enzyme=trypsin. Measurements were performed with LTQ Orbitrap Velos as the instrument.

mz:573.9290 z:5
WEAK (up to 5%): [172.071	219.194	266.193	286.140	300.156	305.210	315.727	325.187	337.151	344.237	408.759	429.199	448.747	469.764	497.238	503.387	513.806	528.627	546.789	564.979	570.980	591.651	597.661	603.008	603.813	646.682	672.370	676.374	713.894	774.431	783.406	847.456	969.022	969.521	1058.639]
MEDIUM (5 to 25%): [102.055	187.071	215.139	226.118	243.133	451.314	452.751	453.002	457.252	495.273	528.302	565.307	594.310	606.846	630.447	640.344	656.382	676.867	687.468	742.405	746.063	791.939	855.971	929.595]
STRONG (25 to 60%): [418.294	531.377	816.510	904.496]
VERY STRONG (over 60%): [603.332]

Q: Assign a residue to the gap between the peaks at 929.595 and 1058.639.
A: The match is glutamate (E): gap 129.044, residue mass 129.043.

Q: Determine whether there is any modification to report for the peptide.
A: Yes. Present: an iTRAQ 8-plex tag on the N-terminus and an iTRAQ 8-plex tag on K15.

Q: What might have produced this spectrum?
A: (+304.21)-LLVGEIEPQVGDVWK(+304.21)HPNAR (99%)

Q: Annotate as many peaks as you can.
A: 603.332 [y13+++] | 531.377 [b2] | 816.510 [b5] | 904.496 [y13++] | 418.294 [b1] | 791.939 [y11++] | 742.405 [y10++] | 630.447 [b3] | 457.252 [y4] | 226.118 [int(PQ)] | 687.468 [b4] | 187.071 [int(GE)] | 495.273 [y10+++] | 929.595 [b6] | 243.133 [int(EI)] | 102.055 [imm E] | 746.063 [y17+++] | 594.310 [y5] | 656.382 [y8++] | 855.971 [y12++] | 215.139 [int(EI-CO)] | 606.846 [y7++] | 969.521 [y14++ isotope] | 300.156 [int(GEI)] | 305.210 [tag ion] | 286.140 [int(VGE)] | 1058.639 [b7] | 570.980 [y12+++] | 429.199 [int(GEIE)] | 847.456 [y12-NH3++] | 513.806 [y6++] | 325.187 [int(PQV)] | 969.022 [y14++] | 713.894 [y9++] | 503.387 [a2]

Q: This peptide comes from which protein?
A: ABC transporter domain-containing protein (PHATRDRAFT_27838, B7G0T6), residues 701 to 720.

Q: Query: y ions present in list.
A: y4, y5, y6, y7, y8, y9, y10, y11, y12, y13, y14 and y17.

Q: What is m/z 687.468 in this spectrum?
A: m/z 687.468 represents b4, namely the first 4 residues (LLVG), charge 1+.